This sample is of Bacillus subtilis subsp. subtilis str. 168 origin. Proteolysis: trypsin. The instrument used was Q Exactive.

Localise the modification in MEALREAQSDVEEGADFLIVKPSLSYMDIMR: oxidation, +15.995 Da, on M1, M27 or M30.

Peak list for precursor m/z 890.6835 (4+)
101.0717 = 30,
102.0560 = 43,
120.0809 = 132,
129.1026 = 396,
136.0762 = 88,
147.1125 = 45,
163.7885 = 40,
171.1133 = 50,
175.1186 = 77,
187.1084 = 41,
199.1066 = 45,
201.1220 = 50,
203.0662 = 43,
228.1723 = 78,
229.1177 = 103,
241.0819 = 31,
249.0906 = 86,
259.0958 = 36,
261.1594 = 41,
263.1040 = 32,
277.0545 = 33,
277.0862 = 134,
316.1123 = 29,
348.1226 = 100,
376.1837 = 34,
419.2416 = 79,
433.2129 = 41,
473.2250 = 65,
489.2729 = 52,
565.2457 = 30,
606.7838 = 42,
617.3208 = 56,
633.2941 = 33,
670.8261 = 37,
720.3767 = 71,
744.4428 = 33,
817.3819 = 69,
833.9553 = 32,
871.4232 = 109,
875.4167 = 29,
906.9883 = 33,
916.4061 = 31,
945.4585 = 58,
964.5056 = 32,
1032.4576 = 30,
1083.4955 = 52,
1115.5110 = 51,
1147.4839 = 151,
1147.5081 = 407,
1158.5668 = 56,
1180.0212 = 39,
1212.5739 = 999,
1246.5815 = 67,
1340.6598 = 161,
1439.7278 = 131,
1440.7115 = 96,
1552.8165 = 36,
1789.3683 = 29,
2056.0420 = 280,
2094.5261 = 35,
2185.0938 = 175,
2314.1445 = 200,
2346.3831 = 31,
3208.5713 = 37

Judged by b10+ at 1147.5081, y18+ at 2056.0420 and y19+ at 2185.0938, the fit is to M1 and not to M27. When tested against b10+ at 1147.5081, y18+ at 2056.0420 and y19+ at 2185.0938, the placement at M1 holds and the placement at M30 does not. M1 is the modified position, so the peptide reads M[+15.9949]EALREAQSDVEEGADFLIVKPSLSYMDIMR.

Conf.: 99%
Assignments:
* 175.12 = y1+
* 419.24 = y3+
* 1115.51 = y9+
* 1212.57 = y10+
* 606.78 = y10++
* 1340.66 = y11+
* 670.83 = y11++
* 1439.73 = y12+
* 720.38 = y12++
* 1552.82 = y13+
* 906.99 = y15++
* 964.51 = y16++
* 2056.04 = y18+
* 2185.09 = y19+
* 2314.14 = y20+
* 277.09 = b2+
* 348.12 = b3+
* 817.38 = b7+
* 945.46 = b8+
* 473.23 = b8++
* 1032.46 = b9+
* 1147.51 = b10+
* 1246.58 = b11+
* 1083.50 = b10-CH4SO+
* 565.25 = b10-H2O++
* 249.09 = a2+
* 201.12 = int SL
* 203.07 = int SD
* 229.12 = int VE
* 261.16 = int FL
* 263.10 = int DF
* 316.11 = int EEG
* 376.18 = int DFL
* 489.27 = int DFLI
* 101.07 = imm. Q
* 102.06 = imm. E
* 120.08 = imm. F
* 136.08 = imm. Y